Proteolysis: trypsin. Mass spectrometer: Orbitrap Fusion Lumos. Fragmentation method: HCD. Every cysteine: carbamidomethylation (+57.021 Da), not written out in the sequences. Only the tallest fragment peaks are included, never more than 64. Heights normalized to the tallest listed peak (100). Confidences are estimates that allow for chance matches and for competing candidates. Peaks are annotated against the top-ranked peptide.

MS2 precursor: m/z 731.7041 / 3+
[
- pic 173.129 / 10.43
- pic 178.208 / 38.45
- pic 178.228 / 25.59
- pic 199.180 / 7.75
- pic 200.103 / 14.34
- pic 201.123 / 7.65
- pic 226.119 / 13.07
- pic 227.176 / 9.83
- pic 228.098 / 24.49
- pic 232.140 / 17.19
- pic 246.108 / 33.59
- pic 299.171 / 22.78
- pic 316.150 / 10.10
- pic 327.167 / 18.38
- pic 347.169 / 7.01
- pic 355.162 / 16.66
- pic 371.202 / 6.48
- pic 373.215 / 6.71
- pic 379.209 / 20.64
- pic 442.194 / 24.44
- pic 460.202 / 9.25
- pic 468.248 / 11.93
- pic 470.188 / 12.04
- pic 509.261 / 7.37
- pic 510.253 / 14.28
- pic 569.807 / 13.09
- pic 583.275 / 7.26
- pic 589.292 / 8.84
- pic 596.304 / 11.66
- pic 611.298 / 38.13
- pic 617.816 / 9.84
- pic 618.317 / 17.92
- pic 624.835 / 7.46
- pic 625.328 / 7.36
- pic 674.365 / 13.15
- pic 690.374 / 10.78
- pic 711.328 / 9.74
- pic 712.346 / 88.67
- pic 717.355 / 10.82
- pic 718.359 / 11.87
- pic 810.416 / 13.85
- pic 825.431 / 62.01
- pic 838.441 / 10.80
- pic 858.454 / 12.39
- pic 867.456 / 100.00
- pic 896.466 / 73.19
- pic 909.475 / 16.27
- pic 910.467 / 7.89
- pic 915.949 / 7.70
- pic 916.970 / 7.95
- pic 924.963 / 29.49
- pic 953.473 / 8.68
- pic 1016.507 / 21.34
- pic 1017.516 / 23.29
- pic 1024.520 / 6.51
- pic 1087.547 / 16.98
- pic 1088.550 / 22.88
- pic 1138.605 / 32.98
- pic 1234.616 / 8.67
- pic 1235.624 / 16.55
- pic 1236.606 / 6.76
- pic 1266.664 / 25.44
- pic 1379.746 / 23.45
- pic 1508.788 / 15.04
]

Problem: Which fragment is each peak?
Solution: int. TV-CO at 173.129; int. TV at 201.123; int. PQ at 226.119; b3-H2O at 228.098; b3 at 246.108; int. TVD at 316.150; b4-H2O at 327.167; int. PQE at 355.162; int. QK[GG] at 371.202; y3 at 379.209; b5-H2O at 442.194; b5 at 460.202; int. PQEL at 468.248; int. DPQE at 470.188; y4 at 510.253; y9++ at 569.807; int. PQELQ at 596.304; y5 at 611.298; y10-H2O++ at 624.835; y10-NH3++ at 625.328; y11++ at 690.374; y6 at 712.346; y13-NH3++ at 810.416; y7 at 825.431; int. PQELQK[GG] at 838.441; y14-H2O++ at 858.454; y14++ at 867.456; y8 at 896.466; y15++ at 924.963; y17-NH3++ at 1016.507; y9 at 1138.605; y10 at 1266.664; y11 at 1379.746; y12 at 1508.788

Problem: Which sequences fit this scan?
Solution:
1) SGTVDPQELQK[GG]ALTTMGFR	99%

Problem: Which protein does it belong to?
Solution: Sorcin (SRI, P30626), residues 117 to 135.

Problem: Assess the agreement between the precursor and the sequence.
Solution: The m/z calculates to 731.7038, so the error is +0.4 ppm.